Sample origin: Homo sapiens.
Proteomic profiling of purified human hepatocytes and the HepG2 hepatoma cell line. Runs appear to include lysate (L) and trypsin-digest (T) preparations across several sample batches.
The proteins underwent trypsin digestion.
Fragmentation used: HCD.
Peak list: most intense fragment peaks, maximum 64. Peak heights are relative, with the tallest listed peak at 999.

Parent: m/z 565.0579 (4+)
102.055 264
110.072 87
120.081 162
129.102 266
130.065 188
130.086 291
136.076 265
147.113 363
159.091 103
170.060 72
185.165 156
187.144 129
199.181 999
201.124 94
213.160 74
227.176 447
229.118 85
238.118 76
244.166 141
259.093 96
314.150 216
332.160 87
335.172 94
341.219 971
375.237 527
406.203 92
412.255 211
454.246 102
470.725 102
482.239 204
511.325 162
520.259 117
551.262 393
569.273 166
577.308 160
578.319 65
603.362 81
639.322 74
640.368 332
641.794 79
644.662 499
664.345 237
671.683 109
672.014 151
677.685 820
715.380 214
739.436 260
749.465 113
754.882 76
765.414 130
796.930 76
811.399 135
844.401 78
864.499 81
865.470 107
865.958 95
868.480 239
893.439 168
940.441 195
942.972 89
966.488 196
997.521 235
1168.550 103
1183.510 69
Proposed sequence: LLVSDHSREGWLDFRSLVK
P(correct): 0.90
Modifications: none | Molecular formula: C102H161N29O29 | Calculated monoisotopic mass: 2256.2015 Da | Error: +0.4 ppm | Matched intensity: 50% | Protein: Acyl-coenzyme A synthetase ACSM1, mitochondrial (ACSM1, Q08AH1) | Organism: Homo sapiens | Measured neutral mass: 2256.202 Da
Assigned peaks: imm. E at 102.055; imm. H at 110.072; imm. F at 120.081; y1-H2O at 129.102; y1-NH3 at 130.086; y1 at 147.113; imm. W at 159.091; LV-CO internal at 185.165; a2 at 199.181; SL internal at 201.124; LV internal at 213.160; b2 at 227.176; LD internal at 229.118; y6++ at 375.237; y14+++ at 577.308; y16+++ at 644.662; y17+++ at 677.685; y18+++ at 715.380; y6 at 749.465; b13++ at 754.882; y13++ at 796.930; y7 at 864.499; y14++ at 865.470; y16++ at 966.488; b17-H2O++ at 997.521